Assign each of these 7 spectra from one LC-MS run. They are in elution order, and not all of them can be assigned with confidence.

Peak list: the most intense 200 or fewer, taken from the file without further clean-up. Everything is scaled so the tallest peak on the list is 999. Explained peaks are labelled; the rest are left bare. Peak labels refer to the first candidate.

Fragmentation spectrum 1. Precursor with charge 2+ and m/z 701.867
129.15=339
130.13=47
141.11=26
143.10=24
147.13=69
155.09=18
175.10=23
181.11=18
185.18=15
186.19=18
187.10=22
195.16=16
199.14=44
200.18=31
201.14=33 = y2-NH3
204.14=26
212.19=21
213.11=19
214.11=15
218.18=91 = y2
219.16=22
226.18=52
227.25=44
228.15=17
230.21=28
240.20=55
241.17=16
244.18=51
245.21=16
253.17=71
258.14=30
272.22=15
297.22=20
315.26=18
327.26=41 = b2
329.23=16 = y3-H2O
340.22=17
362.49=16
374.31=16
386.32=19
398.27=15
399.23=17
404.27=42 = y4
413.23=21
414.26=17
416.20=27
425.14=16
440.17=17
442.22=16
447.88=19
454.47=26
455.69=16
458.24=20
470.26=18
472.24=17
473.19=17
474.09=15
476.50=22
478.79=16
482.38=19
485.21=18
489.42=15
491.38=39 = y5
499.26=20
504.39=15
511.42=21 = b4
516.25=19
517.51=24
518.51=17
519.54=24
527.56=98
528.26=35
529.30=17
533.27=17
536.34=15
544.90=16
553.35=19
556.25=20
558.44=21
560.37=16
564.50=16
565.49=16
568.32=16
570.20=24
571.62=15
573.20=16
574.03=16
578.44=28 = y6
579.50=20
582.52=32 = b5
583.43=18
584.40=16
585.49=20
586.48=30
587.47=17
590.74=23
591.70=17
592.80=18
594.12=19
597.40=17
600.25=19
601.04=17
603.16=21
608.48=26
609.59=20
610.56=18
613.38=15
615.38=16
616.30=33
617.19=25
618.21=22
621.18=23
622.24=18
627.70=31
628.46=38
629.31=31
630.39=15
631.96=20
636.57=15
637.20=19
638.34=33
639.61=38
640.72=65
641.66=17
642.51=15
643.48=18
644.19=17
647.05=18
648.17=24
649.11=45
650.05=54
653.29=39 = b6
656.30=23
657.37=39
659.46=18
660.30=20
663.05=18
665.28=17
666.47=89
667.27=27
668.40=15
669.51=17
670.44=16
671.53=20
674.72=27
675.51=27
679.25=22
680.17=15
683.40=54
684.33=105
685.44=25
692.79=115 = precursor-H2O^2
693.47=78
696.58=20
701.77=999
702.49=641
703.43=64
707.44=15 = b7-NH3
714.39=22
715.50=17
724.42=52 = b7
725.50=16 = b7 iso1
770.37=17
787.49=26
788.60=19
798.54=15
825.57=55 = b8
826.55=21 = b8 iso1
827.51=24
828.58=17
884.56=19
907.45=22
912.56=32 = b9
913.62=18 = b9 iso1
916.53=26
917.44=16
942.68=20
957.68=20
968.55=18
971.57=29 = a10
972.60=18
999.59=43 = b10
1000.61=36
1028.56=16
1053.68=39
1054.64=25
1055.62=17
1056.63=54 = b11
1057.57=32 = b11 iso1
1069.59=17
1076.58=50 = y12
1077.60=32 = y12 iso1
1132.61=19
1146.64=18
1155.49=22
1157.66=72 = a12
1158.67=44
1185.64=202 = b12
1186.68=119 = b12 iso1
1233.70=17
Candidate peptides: {"[Carbamidomethyl]-LRPSAAATSSGEKA": 0.75, "none of these": 0.25}

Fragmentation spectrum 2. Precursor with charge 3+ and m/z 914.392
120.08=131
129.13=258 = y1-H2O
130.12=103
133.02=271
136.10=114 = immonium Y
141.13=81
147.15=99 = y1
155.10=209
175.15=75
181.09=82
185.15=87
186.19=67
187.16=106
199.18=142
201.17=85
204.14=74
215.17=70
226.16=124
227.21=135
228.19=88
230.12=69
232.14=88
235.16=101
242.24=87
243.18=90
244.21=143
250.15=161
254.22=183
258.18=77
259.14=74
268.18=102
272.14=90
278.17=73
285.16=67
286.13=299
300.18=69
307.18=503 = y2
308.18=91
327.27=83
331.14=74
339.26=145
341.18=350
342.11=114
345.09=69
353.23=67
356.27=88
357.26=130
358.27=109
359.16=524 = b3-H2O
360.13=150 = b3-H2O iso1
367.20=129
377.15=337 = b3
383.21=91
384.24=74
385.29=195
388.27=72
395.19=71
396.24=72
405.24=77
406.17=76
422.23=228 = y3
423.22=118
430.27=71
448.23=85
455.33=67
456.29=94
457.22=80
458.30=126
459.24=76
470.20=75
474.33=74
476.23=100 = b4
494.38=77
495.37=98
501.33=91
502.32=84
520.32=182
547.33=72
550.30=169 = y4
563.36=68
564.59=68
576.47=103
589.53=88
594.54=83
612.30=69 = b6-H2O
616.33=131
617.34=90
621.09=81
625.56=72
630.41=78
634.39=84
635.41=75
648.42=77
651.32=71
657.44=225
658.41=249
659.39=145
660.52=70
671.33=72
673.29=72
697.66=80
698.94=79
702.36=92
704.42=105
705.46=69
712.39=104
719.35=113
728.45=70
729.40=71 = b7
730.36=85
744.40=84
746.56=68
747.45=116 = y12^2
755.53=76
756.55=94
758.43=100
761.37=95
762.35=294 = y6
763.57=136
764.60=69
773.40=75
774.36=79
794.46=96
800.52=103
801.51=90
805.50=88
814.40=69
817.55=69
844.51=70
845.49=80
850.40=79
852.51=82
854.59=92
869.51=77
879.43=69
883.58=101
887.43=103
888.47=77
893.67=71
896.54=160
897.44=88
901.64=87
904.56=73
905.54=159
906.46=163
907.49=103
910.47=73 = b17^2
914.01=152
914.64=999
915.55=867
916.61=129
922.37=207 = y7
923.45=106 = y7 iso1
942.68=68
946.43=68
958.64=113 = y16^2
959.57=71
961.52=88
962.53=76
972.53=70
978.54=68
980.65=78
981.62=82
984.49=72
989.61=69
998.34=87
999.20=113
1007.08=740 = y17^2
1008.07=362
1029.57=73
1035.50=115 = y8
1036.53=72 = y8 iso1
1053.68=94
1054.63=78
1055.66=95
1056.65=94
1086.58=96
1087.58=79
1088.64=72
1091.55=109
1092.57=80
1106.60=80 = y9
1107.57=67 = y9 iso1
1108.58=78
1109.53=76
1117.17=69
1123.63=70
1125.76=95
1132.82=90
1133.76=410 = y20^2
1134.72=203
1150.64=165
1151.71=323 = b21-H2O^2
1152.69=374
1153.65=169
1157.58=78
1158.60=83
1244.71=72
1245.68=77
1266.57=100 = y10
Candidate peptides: {"ESC[Carbamidomethyl]VPGVPSGYDNLC[Carbamidomethyl]ALC[Carbamidomethyl]PDKN[Deamidated]C[Carbamidomethyl]K": 0.99}
PTMs: carbamidomethylation on C3, carbamidomethylation on C15, carbamidomethylation on C18, deamidation on N22 and carbamidomethylation on C23 | Theoretical neutral mass: 2740.1601 Da | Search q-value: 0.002

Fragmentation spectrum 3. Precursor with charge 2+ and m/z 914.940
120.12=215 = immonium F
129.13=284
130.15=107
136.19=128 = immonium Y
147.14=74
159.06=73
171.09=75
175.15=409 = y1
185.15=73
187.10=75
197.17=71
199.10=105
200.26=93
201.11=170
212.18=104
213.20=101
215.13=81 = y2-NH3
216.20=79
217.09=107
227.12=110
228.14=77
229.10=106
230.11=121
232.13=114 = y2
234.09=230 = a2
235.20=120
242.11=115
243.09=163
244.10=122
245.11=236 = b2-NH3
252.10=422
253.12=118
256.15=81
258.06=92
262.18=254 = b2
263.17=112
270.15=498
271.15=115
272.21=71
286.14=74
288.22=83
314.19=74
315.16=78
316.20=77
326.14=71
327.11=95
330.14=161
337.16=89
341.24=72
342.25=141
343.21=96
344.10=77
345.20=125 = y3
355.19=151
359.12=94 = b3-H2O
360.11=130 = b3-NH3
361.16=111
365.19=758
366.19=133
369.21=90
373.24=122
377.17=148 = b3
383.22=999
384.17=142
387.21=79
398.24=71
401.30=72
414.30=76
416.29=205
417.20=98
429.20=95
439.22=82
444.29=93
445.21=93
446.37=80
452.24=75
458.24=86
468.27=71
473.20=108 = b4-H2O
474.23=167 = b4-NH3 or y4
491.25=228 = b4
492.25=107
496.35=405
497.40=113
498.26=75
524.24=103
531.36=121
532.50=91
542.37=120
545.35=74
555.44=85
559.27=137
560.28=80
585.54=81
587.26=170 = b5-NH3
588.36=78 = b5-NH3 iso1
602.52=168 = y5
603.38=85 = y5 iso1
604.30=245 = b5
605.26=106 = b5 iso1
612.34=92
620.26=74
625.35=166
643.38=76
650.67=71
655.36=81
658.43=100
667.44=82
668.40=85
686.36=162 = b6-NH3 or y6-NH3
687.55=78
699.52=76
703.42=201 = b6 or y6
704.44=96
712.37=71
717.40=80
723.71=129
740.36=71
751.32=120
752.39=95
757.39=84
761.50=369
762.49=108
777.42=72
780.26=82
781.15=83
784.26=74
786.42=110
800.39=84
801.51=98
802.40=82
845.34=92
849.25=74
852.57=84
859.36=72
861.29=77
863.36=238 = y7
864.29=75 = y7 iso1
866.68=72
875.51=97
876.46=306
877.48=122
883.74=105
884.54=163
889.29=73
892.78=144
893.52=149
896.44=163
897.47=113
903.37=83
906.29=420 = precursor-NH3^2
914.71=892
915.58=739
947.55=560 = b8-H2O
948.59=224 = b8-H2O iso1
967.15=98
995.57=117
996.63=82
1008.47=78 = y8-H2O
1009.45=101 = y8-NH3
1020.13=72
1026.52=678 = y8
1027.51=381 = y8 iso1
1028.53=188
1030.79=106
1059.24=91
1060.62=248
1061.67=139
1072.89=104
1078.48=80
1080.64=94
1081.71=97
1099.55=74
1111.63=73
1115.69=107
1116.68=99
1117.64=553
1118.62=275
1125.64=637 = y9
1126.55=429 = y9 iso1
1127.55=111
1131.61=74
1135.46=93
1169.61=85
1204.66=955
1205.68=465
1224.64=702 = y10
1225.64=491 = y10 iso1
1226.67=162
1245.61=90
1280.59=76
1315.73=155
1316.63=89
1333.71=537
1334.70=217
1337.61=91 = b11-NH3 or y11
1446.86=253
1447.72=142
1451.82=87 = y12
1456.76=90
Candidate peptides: {"NFDNIVVYC[Carbamidomethyl]TQEIGR picked at isotope +1": 0.99}
PTMs: carbamidomethylation on C9 | Theoretical neutral mass: 1826.8621 Da | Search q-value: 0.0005

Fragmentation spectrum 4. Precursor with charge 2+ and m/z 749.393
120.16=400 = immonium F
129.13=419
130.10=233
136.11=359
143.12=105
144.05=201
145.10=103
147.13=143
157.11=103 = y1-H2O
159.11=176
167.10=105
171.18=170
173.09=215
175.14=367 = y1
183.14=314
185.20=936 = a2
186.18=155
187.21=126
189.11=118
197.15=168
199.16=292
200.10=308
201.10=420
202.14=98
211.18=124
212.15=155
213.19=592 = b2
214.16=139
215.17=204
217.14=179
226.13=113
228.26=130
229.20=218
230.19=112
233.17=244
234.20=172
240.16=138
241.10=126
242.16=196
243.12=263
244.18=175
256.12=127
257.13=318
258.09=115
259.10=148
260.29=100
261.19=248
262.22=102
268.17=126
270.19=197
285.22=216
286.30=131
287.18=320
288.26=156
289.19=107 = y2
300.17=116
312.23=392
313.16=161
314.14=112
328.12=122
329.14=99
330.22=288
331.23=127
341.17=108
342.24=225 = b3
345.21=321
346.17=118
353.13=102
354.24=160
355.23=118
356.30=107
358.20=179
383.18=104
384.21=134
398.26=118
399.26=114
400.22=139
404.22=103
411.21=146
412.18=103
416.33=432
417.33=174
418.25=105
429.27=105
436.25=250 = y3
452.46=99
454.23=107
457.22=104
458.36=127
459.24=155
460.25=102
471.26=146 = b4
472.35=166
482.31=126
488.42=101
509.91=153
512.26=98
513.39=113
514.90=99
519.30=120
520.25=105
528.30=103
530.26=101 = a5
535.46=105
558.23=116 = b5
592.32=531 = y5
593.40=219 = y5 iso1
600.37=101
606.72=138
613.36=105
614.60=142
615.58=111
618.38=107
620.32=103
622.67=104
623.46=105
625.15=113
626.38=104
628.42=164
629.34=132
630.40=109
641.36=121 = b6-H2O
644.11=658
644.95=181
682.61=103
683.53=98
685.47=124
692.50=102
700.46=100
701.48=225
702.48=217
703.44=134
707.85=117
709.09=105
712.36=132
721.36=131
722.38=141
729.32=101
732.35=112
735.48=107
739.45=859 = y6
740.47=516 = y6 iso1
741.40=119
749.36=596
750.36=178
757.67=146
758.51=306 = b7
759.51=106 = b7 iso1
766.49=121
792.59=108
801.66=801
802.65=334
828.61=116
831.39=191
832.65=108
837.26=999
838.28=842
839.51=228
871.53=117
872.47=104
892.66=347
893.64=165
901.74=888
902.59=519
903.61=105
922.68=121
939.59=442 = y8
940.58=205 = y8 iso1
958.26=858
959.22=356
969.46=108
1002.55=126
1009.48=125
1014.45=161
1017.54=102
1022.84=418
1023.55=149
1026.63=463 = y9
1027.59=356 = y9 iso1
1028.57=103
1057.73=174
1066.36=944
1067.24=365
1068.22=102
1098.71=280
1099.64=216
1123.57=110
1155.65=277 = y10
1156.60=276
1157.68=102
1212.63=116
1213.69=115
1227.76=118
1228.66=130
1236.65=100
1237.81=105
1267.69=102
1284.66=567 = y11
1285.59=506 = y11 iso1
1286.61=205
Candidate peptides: {"IVEESTVFGVFNR picked at isotope +1": 0.99}
PTMs: none | Theoretical neutral mass: 1495.7671 Da | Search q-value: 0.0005

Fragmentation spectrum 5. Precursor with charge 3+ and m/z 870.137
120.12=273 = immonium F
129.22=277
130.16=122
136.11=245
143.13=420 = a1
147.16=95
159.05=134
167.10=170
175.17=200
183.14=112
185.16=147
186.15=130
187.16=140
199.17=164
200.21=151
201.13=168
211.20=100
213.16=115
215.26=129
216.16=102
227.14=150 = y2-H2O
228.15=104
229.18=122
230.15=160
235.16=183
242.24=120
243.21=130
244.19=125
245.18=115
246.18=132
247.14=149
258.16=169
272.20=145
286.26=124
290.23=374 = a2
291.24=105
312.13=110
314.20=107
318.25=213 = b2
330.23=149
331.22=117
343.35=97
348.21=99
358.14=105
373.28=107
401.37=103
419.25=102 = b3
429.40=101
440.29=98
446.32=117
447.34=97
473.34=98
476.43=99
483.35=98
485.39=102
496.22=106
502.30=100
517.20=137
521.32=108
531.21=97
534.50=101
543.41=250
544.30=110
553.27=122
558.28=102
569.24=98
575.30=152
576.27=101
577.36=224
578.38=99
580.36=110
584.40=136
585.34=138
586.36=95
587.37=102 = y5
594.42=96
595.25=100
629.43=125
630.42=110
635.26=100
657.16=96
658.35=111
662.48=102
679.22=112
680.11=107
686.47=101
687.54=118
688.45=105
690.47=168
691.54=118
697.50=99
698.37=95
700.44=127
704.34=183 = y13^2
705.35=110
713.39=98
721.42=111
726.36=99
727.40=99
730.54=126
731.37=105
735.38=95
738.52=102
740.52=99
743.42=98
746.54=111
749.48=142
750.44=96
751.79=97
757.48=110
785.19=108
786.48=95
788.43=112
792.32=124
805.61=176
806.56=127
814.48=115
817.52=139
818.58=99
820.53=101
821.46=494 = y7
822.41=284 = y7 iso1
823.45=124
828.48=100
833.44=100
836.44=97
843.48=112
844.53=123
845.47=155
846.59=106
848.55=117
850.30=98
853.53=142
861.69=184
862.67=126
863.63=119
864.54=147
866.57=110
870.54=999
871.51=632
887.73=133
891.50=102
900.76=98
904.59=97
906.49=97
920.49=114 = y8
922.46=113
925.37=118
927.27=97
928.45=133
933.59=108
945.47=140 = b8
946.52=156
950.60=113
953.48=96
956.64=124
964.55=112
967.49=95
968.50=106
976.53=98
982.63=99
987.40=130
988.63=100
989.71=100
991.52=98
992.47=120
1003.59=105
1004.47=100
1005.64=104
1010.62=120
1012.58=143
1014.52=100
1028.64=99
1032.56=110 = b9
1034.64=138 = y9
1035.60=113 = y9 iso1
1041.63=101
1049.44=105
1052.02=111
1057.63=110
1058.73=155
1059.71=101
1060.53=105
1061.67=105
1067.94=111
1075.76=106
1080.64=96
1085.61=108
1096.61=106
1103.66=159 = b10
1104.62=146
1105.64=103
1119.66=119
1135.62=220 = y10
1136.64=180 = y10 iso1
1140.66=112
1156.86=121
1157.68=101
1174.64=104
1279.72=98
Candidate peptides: {"[Carbamidomethyl]-LFTTKPTVSAVGDVTNVPHINDLL": 0.65, "none of these": 0.35}

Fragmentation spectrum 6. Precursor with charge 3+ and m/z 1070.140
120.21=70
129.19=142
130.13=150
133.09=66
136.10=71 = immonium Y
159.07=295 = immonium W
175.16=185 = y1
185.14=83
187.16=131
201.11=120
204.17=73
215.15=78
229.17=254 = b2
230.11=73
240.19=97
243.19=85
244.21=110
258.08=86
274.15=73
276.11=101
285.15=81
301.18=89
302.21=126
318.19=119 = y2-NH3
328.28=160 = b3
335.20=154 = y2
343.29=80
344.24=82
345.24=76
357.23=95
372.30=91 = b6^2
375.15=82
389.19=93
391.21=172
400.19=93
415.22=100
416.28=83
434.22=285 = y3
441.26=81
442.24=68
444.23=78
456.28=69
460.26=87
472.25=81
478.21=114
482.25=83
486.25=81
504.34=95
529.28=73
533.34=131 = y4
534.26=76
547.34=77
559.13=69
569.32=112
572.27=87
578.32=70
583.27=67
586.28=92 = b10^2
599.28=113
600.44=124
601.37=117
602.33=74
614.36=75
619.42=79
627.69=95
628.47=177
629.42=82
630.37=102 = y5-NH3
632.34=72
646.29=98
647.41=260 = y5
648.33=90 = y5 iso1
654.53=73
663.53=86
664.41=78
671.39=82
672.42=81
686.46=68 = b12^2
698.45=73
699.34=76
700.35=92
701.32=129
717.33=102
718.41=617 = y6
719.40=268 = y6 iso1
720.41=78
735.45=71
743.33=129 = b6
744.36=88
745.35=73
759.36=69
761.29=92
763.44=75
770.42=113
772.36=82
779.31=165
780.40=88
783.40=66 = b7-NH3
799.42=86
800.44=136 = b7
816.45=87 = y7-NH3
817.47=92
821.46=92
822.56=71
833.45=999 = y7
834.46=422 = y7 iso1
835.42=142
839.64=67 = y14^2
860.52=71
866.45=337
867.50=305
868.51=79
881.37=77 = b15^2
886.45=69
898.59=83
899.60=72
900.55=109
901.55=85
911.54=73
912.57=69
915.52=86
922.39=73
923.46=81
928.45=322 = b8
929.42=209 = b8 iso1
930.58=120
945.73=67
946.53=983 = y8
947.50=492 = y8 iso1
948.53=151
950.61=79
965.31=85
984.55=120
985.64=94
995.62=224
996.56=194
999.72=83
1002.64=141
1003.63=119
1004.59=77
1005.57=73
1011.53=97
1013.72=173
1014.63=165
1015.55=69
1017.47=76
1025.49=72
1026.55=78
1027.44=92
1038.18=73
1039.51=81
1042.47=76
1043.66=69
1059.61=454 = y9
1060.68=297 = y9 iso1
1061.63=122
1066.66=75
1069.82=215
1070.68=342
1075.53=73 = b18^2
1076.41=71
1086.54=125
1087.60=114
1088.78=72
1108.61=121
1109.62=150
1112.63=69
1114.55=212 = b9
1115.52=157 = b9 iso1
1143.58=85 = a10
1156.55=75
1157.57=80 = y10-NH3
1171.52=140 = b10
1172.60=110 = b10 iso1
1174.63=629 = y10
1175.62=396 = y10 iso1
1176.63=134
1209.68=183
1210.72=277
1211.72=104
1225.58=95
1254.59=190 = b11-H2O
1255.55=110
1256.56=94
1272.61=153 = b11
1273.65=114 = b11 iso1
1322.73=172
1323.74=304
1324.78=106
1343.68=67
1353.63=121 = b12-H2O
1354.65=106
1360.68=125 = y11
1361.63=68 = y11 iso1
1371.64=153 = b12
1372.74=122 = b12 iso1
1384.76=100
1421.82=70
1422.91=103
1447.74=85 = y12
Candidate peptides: {"VEVYHN[Deamidated]GQWGTVC[Carbamidomethyl]DDSWDIIDANVVC[Carbamidomethyl]R": 0.95}
PTMs: deamidation on N6, carbamidomethylation on C13 and carbamidomethylation on C26 | Theoretical neutral mass: 3207.4026 Da | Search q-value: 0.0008

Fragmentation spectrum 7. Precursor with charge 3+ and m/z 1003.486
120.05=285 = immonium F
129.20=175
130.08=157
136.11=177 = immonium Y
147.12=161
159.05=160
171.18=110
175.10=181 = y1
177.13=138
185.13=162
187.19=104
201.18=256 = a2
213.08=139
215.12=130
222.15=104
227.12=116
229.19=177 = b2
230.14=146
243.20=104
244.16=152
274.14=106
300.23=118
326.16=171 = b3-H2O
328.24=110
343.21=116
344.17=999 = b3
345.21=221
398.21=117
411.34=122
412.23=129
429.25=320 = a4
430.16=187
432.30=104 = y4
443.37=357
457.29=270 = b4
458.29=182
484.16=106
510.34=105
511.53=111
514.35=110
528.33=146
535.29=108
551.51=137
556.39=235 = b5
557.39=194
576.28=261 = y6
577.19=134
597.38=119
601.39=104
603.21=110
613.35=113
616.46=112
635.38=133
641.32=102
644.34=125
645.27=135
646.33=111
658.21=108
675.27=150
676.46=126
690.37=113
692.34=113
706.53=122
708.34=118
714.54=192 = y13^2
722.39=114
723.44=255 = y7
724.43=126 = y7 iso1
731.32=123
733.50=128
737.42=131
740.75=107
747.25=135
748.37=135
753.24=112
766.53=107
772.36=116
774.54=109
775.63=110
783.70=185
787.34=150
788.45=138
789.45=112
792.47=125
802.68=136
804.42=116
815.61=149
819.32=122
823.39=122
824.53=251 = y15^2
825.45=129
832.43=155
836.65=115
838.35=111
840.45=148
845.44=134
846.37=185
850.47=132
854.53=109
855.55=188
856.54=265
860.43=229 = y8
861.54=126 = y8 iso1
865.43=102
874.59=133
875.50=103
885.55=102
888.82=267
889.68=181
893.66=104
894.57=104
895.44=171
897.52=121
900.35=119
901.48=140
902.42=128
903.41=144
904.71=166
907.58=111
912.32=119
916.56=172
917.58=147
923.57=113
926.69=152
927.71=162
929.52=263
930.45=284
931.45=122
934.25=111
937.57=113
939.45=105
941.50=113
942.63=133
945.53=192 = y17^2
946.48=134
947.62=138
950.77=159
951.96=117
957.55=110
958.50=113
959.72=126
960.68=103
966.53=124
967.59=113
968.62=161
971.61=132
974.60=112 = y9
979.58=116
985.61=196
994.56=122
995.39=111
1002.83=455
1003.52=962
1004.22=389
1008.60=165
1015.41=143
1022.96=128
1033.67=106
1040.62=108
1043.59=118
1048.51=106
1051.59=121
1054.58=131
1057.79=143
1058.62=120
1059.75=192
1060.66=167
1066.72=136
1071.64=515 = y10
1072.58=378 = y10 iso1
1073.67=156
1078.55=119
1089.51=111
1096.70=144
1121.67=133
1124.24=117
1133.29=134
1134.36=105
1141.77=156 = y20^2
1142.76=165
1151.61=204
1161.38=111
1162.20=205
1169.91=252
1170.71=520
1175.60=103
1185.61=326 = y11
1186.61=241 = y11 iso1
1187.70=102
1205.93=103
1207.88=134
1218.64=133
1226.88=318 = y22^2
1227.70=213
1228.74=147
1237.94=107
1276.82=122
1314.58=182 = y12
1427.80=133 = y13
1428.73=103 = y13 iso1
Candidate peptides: {"IDDIVLGYDNLEGYLENPNHFGSTVGR picked at isotope +1": 0.98}
PTMs: none | Theoretical neutral mass: 3006.4359 Da | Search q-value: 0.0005

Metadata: Sample origin: Exaiptasia diaphana. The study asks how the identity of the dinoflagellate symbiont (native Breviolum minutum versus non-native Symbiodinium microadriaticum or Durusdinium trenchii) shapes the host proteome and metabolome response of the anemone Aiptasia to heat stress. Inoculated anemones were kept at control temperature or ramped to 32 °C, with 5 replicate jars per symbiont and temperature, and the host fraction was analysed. Experimental condition: material: host tissue fraction (symbionts removed). Peptides were produced with trypsin as the protease. The spectra come from Orbitrap Fusion Lumos, and fragmentation was by HCD. Expect fragment mass errors of up to 0.5 m/z.